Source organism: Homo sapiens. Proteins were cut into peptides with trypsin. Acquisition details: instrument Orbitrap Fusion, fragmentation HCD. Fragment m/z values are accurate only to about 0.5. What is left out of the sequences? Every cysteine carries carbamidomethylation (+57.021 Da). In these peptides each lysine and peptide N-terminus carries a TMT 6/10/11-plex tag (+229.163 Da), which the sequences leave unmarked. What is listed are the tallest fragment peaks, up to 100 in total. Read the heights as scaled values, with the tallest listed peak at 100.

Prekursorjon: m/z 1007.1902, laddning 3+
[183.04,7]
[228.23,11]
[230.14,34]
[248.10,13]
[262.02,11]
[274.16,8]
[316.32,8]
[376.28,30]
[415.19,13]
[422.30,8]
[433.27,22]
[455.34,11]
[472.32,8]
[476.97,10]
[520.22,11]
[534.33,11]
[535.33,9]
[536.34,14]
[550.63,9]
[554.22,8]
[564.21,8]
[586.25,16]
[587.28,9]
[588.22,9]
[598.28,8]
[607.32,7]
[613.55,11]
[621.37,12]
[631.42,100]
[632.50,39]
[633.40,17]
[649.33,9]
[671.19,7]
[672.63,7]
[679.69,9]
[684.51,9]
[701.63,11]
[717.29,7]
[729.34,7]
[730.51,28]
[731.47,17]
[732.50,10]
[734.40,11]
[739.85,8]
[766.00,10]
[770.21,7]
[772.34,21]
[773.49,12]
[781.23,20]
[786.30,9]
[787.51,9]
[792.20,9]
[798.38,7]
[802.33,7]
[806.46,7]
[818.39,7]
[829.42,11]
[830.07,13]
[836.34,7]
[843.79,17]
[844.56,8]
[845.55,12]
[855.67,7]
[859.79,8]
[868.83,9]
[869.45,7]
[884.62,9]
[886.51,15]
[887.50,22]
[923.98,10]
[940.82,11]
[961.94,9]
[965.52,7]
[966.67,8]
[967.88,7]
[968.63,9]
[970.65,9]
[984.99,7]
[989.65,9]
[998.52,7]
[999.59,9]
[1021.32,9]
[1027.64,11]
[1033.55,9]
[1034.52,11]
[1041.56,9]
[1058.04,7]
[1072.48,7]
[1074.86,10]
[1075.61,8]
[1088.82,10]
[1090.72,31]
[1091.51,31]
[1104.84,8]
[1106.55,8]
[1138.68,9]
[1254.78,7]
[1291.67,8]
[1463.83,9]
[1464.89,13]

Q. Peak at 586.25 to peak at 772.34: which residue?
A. Here the gap is 186.09, a match for tryptophan (W) with its residue mass of 186.08.

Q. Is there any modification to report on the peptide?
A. Yes, specifically oxidation on M7.

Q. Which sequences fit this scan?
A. GQGNWNM[Oxidation]GPPGGLQEFNFIVPTGK
Certainty: 99%

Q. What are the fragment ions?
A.
y1: 376.28
y2: 433.27
y3: 534.33
y4: 631.42
y4^2: 316.32
y5: 730.51
y6^2: 422.30
y8: 1104.84
y14^2: 868.83
y16^2: 965.52
b2: 415.19
b3: 472.32
b4: 586.25
b5: 772.34
b6: 886.51
b7: 1033.55
b8: 1090.72
y17-H2O^2: 984.99
b6-NH3: 869.45
b8-H2O: 1072.48
y4 iso1: 632.50
y5 iso1: 731.47
b5 iso1: 773.49

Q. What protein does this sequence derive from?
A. Far upstream element-binding protein 1 (FUBP1, Q96AE4), residues 364 to 387.

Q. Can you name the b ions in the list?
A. b2, b3, b4, b5, b6, b7 and b8.